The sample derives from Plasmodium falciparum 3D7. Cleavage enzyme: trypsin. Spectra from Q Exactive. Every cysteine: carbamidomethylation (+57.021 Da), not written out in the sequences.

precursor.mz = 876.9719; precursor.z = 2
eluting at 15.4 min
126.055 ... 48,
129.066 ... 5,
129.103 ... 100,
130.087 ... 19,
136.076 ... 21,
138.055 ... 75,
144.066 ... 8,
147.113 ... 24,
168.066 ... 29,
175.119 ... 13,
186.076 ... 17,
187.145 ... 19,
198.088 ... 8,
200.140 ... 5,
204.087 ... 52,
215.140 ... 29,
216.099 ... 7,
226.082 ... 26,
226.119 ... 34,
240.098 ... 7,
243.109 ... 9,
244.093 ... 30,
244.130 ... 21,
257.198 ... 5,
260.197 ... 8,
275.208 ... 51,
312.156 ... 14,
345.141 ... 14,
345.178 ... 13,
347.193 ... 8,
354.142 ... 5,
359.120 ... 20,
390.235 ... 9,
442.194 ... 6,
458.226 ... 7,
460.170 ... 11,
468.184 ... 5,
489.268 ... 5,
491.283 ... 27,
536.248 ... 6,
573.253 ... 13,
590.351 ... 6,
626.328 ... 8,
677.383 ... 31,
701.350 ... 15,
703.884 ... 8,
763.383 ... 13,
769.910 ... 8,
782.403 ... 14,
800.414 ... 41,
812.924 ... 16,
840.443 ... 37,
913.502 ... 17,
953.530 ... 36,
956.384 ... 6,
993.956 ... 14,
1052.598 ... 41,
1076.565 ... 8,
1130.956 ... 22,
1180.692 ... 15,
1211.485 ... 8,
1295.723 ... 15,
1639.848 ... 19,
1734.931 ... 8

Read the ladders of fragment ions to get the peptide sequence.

The uncharged mass of the precursor at m/z 876.9719 (2+) is 1751.929 Da.

Reading from the C-terminal end, the y series starts at water plus a proton (19.018):
y1 147.113: +128.095 = K
y2 275.208: +128.095 = K
y3 390.235: +115.027 = D
y4 491.283: +101.048 = T
y5 590.351: +99.068 = V
y6 677.383: +87.032 = S
y7 840.443: +163.060 = Y
y8 953.530: +113.087 = L/I
y9 1052.598: +99.068 = V
y10 1180.692: +128.094 = K
y11 1295.723: +115.031 = D
y 1639.848: +344.125 = a gap of unknown composition
Going from the last y ion to the whole peptide (MH+): 113.09 = L/I

b ions, from the N-terminus, starting at a proton (1.007):
b2 215.140: +214.133 = a gap (could be L/I + T, in either order)
b4 458.226: +243.086 = a gap (could be D + Q, or E + N, or G + W, in either order)
b5 573.253: +115.027 = D
b6 701.350: +128.097 = K
b7 800.414: +99.064 = V
b8 913.502: +113.088 = L/I
b9 1076.565: +163.063 = Y

The complement of y 1639.848 lies 101.04 from b 215.140: T

These singly charged ions give only part of the sequence: LT<243.086>DKVLYSVTDKK. Read L as L or I.

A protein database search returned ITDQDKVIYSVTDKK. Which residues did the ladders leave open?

243.086 Da is DQ, whose residues add up to 243.086.
Total: 1751.931 Da calculated, 1751.929 Da from the precursor.

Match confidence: 0.99
Annotated peaks: y1-H2O = 129.103; y1-NH3 = 130.087; Imm-Y = 136.076; y1 = 147.113; a2 = 187.145; b2 = 215.140; int. DQ-CO = 216.099; int. DQ = 244.093; int. DK = 244.130; y2-H2O = 257.198; y2 = 275.208; b3-H2O = 312.156; int. TDQ = 345.141; int. TDK = 345.178; int. DQD = 359.120; y3 = 390.235; b4 = 458.226; int. TDQD = 460.170; y4 = 491.283; b5 = 573.253; y5 = 590.351; y6 = 677.383; b6 = 701.350; y12-NH3^2 = 703.884; y13^2 = 769.910; b7-H2O = 782.403; b7 = 800.414; y7 = 840.443; b8 = 913.502; y8 = 953.530; y9 = 1052.598; b9 = 1076.565; y10 = 1180.692; y11 = 1295.723; y14 = 1639.848